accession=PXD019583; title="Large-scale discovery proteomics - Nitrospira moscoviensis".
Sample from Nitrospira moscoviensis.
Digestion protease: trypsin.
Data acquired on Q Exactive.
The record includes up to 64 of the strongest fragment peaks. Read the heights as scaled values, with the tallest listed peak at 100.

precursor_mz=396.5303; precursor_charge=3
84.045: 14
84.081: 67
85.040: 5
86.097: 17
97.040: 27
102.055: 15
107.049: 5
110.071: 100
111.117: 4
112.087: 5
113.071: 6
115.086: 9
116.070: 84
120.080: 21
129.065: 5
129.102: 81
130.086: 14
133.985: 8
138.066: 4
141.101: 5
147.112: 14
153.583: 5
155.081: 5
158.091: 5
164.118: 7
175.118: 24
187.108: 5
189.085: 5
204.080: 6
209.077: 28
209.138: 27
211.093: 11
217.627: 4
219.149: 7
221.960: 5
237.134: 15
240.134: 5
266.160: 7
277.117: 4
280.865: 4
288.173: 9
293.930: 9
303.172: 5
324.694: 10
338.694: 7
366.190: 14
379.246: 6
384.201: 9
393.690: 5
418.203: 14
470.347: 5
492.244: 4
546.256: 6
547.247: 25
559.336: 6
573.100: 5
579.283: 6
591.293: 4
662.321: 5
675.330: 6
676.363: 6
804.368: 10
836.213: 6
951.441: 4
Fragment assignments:
- 84.045: E-H2O immonium
- 84.081: K-NH3 immonium
- 102.055: E immonium
- 110.071: H immonium
- 112.087: R-NH3 immonium
- 120.080: F immonium
- 158.091: y_1-NH3
- 175.118: y_1
- 209.138: a_2
- 237.134: b_2
- 366.190: b_3-H2O
- 384.201: b_3
- 393.690: y_6-H2O²⁺
- 418.203: y_3
- 547.247: y_4
- 675.330: y_5
- 951.441: y_7
First choice: HVFEKENER [firm]
Error: -3.4 ppm; Share of listed intensity explained: 42%; Cleavages seen: 6 of 8; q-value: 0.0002; Taxon: Nitrospira moscoviensis; Observed mass: 1186.569 Da; Stretches of unproven order: H1-V2, N7-E8